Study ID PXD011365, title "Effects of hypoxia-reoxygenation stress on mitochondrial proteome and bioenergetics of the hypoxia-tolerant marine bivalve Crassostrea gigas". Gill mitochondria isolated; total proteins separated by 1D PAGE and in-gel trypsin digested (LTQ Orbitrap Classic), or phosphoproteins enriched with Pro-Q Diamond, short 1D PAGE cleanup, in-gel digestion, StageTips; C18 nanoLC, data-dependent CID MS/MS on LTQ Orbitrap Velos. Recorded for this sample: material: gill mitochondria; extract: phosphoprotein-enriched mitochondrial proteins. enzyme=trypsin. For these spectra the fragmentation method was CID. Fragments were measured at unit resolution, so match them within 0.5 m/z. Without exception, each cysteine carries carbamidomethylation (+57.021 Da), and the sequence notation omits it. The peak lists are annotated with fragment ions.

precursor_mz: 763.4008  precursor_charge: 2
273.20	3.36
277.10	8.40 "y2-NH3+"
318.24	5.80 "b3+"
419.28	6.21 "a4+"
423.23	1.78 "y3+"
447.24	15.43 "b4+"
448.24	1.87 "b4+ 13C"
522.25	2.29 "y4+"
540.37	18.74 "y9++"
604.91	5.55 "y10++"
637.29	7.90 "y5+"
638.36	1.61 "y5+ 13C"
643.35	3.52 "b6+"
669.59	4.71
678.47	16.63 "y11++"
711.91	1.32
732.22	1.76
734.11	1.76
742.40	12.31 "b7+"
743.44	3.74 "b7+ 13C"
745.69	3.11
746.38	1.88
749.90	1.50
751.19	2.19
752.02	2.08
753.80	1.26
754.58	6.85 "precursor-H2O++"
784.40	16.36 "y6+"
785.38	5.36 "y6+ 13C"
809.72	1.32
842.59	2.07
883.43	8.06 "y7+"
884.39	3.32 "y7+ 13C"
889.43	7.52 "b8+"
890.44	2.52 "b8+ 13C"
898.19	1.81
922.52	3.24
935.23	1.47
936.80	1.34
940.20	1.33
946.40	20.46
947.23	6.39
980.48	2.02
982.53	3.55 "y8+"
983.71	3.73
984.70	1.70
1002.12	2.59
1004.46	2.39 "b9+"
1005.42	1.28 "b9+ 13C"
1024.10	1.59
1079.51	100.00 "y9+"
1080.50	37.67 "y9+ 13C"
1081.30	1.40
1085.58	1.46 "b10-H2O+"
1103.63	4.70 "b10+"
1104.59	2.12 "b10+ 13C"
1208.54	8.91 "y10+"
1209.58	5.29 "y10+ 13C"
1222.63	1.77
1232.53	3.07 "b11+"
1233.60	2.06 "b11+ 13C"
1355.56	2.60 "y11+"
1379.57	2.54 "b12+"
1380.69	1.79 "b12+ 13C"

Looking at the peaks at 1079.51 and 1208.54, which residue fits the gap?
Observed difference: 129.03. Matching residue: glutamate (E). Residue mass: 129.04.

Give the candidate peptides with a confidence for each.
GLFEPVVFDVEFK
Conf.: 99%
Close rivals: none

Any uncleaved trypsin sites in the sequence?
Count: 0.

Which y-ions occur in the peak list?
y3, y4, y5, y6, y7, y8, y9, y10 and y11.